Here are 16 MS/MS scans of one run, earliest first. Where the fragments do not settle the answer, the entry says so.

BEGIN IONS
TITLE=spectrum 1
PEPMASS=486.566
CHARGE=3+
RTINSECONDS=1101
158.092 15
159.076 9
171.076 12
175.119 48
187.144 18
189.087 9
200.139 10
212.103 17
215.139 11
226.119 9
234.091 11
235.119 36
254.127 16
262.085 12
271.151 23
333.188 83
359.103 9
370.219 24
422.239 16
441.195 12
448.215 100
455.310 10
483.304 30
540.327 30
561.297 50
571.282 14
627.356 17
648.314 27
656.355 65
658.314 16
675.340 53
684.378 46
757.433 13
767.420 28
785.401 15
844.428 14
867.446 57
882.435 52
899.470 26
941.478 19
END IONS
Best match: ITC[+57.0215]TDPNPHFQK
Est. probability: 90%
Modifications: carbamidomethylation on C3; Intensity explained: 15%; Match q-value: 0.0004
Fragment matches: 187.144 (a2); 215.139 (b2); 422.239 (y3); 656.355 (y5); 867.446 (y7)
Likely also present: NRVIGSGTNLDSAR (3+, m/z 487.26): 175.119 (y1); 271.151 (b2); 333.188 (y3); 370.219 (b3); 448.215 (y4); 483.304 (b4); 540.327 (b5); 561.297 (y5); 627.356 (b6); 675.340 (y6); 684.378 (b7); 899.470 (b9)

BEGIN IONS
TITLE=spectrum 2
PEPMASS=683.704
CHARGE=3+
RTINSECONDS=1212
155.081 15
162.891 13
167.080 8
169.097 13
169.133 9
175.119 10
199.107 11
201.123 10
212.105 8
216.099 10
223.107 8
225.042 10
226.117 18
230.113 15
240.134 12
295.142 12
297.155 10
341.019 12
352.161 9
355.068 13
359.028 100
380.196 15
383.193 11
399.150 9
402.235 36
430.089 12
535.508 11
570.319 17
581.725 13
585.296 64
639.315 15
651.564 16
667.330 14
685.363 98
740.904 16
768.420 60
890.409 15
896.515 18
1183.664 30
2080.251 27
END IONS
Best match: GPSQVTPQATVSKPTPAPSAK
Est. probability: 90%
Modifications: none; Intensity explained: 26%; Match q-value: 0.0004
Fragment matches: 155.081 (b2); 201.123 (y2-NH3); 297.155 (int. PQA); 352.161 (b4-H2O); 402.235 (y4); 570.319 (y6); 667.330 (b7); 768.420 (y8); 896.515 (y9); 1183.664 (y12)

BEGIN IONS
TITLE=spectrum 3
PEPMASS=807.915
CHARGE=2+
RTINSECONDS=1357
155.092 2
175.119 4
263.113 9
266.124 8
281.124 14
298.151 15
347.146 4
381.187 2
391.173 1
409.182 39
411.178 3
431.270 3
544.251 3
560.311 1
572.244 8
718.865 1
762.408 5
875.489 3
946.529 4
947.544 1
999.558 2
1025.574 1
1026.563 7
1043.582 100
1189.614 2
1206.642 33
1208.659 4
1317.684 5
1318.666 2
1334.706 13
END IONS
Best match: [+42.0106]-THQYPALTTEQKR
Est. probability: 99%
Modifications: acetylation on the N-terminus; Intensity explained: 88%; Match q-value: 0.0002
Fragment matches: 175.119 (y1); 263.113 (b2-H2O); 266.124 (int. HQ); 281.124 (b2); 381.187 (a3); 391.173 (b3-H2O); 409.182 (b3); 431.270 (y3); 544.251 (a4); 560.311 (y4); 572.244 (b4); 762.408 (y6); 875.489 (y7); 946.529 (y8); 1025.574 (y9-H2O); 1026.563 (y9-NH3); 1043.582 (y9); 1189.614 (y10-NH3); 1206.642 (y10); 1317.684 (y11-NH3); 1334.706 (y11)

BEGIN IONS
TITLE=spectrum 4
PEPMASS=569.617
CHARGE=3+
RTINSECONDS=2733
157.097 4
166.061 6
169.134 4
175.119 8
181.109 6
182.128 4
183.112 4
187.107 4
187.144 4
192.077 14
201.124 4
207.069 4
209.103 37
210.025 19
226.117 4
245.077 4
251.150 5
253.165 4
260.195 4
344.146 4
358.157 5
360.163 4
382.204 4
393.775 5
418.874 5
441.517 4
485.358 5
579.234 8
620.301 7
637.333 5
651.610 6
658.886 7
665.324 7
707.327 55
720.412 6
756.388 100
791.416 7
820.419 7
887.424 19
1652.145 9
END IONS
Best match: IRELEDMLSSDRDK
Est. probability: 90%
Modifications: none; Intensity explained: 49%; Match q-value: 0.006
Fragment matches: 183.112 (int. LS-H2O); 201.124 (int. LS); 245.077 (int. ED); 253.165 (b2-NH3); 382.204 (b3-NH3); 620.301 (y5); 707.327 (y6); 756.388 (b6); 820.419 (y7); 887.424 (b7)

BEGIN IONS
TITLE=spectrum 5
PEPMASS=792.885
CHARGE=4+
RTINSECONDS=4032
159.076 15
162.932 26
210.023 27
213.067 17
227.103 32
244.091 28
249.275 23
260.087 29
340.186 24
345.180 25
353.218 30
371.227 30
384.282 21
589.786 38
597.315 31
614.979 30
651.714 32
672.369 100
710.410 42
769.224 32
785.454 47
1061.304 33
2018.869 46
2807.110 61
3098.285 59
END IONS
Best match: KIEPELQDDASVC[+57.0215]SHDSSTNGLISFYKK
Est. probability: 60%
Fragment matches: 340.186 (int. IEP); 353.218 (b3-H2O); 371.227 (b3); 597.315 (b5); 672.369 (y5); 710.410 (b6); 785.454 (y6)

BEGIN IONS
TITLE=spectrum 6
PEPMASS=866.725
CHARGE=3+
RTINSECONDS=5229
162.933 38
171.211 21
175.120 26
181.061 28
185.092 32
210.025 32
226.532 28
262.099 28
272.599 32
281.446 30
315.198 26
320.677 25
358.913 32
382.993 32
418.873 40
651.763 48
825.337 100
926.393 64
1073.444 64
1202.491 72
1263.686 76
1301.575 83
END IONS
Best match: AKDNPSEEAQNLVEFTDEEGYGR
Est. probability: 90%
Modifications: none; Intensity explained: 46%; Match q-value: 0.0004
Fragment matches: 175.120 (y1); 185.092 (int. PS); 825.337 (y7); 926.393 (y8); 1073.444 (y9); 1202.491 (y10); 1301.575 (y11)

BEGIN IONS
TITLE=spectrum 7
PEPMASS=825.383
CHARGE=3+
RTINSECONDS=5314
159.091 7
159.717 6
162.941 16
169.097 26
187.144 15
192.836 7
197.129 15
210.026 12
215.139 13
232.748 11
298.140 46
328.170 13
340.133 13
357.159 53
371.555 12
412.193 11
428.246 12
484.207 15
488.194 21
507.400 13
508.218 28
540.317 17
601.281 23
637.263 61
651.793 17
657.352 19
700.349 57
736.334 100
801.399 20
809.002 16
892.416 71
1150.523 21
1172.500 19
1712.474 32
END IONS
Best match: C[+57.0215]PVMLVVGDNAPAEEGVVEC[+57.0215]NSK
Est. probability: 90%
Modifications: carbamidomethylation on C1 and carbamidomethylation on C20; Intensity explained: 68%; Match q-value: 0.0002
Fragment matches: 169.097 (int. AP); 197.129 (int. PV); 298.140 (int. PAE); 328.170 (int. PVM); 357.159 (b3); 484.207 (int. PAEEG); 488.194 (b4); 508.218 (y4); 540.317 (int. PVMLV); 601.281 (b5); 637.263 (y5); 700.349 (b6); 736.334 (y6); 892.416 (y8); 1150.523 (y10)

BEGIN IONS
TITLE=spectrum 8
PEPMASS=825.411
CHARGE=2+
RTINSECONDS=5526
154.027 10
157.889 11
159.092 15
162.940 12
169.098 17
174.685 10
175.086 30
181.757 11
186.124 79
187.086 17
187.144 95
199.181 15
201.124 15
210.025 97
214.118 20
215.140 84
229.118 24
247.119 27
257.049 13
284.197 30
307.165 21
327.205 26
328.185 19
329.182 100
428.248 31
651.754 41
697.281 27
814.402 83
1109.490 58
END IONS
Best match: TLNVLINNAGC[+57.0215]MMAK
Est. probability: 90%
Modifications: carbamidomethylation on C11; Intensity explained: 42%; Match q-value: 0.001
Fragment matches: 187.144 (a2); 201.124 (y2-NH3); 215.140 (b2); 327.205 (int. LNV); 329.182 (b3); 428.248 (b4); 697.281 (y6); 1109.490 (y10)

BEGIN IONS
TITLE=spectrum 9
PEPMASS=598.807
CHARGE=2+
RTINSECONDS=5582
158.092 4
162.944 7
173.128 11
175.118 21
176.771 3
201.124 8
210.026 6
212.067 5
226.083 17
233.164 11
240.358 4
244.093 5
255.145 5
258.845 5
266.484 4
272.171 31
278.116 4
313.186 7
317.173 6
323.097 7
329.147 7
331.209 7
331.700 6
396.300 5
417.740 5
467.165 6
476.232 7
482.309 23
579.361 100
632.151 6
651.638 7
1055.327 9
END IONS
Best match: [+42.0106]-AENNFPPLPR
Est. probability: 90%
Modifications: acetylation on the N-terminus; Intensity explained: 59%; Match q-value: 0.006
Fragment matches: 158.092 (y1-NH3); 175.118 (y1); 226.083 (int. EN-H2O); 244.093 (int. EN); 255.145 (y2-NH3); 272.171 (y2); 329.147 (a3); 482.309 (y4); 579.361 (y5)

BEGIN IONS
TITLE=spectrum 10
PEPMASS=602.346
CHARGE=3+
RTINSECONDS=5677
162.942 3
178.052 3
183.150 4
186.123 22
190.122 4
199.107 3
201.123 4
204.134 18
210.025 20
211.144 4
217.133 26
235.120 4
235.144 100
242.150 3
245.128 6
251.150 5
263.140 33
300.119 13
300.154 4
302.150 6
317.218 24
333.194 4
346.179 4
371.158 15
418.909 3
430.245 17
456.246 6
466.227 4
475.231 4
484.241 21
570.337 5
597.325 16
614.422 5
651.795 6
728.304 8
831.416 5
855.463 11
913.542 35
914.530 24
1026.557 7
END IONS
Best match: YVVTPFGKPSDALILGK
Est. probability: 90%
Modifications: none; Intensity explained: 69%; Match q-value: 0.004
Fragment matches: 186.123 (y2-H2O); 199.107 (int. TP); 201.123 (int. VT); 204.134 (y2); 235.144 (a2); 245.128 (b2-H2O); 263.140 (b2); 300.119 (int. PSD); 300.154 (int. DAL); 302.150 (int. PFG); 317.218 (y3); 333.194 (int. FGK); 346.179 (int. TPF); 371.158 (int. PSDA); 430.245 (int. PFGK); 484.241 (int. PSDAL); 597.325 (int. PSDALI); 614.422 (y6); 913.542 (y9)

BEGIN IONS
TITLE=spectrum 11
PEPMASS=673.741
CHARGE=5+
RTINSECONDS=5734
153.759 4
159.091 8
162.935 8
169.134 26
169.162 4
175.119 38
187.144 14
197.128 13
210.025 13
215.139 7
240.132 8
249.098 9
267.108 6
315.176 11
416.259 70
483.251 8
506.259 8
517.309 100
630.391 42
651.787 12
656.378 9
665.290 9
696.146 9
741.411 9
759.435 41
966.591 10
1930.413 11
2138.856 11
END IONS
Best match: AKKDNVAGVTLPVFEHYQEGGDSYELTGLAR
Est. probability: 60%
Fragment matches: 169.134 (int. PV-CO); 175.119 (y1); 187.144 (int. TL-CO); 197.128 (int. PV); 215.139 (int. TL); 249.098 (int. EH-H2O); 267.108 (int. EH); 416.259 (y4); 517.309 (y5); 630.391 (y6); 656.378 (b6); 759.435 (y7)

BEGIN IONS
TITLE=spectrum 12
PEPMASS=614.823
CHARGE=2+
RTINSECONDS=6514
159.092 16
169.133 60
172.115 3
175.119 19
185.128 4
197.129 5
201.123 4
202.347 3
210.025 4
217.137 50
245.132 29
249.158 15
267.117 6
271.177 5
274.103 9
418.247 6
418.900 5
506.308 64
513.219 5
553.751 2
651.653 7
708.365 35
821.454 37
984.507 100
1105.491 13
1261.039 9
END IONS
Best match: IMYLSDAFLR
Est. probability: 99%
Modifications: none; Intensity explained: 70%; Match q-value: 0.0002
Fragment matches: 175.119 (y1); 201.123 (int. LS); 217.137 (a2); 245.132 (b2); 271.177 (y2-NH3); 274.103 (int. SDA); 418.247 (y3-NH3); 506.308 (y4); 708.365 (y6); 821.454 (y7); 984.507 (y8)

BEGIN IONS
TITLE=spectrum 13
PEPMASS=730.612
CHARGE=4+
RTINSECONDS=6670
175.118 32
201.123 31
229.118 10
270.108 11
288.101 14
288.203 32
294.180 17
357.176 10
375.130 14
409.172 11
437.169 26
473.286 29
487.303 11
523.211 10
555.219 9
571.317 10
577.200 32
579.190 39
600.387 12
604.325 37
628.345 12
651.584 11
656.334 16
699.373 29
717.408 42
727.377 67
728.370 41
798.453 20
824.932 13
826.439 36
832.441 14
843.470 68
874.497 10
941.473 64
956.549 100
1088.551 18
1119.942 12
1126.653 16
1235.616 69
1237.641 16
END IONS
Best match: DALREAAVDNGSDELKFQQDLMNIAR
Est. probability: 90%
Modifications: none; Intensity explained: 44%; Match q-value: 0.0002
Fragment matches: 175.118 (y1); 357.176 (int. QDL); 473.286 (y4); 604.325 (y5); 628.345 (a6); 656.334 (b6); 717.408 (y6); 727.377 (b7); 798.453 (a8); 826.439 (b8); 832.441 (y7); 941.473 (b9); 1088.551 (y9); 1235.616 (y10)

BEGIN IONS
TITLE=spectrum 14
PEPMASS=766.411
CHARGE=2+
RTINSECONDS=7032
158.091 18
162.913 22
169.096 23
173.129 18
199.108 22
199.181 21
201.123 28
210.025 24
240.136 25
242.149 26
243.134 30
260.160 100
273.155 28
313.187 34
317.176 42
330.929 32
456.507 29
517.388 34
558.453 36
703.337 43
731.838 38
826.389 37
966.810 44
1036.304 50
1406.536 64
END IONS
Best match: SGKLEGMLQAIGSLQ
Est. probability: 60%
Fragment matches: 242.149 (y2-H2O); 243.134 (y2-NH3); 260.160 (y2); 273.155 (b3); 313.187 (int. LQA); 703.337 (b7)

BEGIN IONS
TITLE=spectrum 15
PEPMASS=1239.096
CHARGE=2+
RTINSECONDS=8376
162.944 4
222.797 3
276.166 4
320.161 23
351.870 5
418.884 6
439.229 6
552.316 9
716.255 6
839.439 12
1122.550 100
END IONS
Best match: GVYIVGSC[+57.0215]GFDSIPADMGVIYTR
Est. probability: 90%
Modifications: carbamidomethylation on C8; Intensity explained: 86%; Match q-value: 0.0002
Fragment matches: 276.166 (y2); 320.161 (b3); 439.229 (y3); 552.316 (y4); 839.439 (y7); 1122.550 (y10)

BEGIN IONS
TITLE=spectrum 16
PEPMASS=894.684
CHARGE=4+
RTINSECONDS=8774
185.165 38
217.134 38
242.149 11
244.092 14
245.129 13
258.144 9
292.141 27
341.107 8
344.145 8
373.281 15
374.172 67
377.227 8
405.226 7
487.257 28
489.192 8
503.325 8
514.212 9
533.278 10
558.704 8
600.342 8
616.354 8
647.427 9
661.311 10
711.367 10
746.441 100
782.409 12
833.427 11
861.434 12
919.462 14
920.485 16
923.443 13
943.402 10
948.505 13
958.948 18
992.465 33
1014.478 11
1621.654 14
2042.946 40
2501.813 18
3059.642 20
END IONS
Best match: PGHLQEGFGC[+57.0215]VVTNRFDQLLDDESDPFEILK
Est. probability: 90%
Modifications: carbamidomethylation on C10; Intensity explained: 48%; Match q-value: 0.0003
Fragment matches: 258.144 (b5-H2O++); 292.141 (b3); 344.145 (int. LDD); 373.281 (y3); 374.172 (int. PFE); 377.227 (a4); 405.226 (b4); 487.257 (int. PFEI); 533.278 (b5); 600.342 (int. PFEIL); 746.441 (y6); 923.443 (b9); 948.505 (y8); 2042.946 (b18)

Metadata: The sample: organism: Carassius carassius. The peptides result from digestion with trypsin. Spectra were acquired on Q Exactive.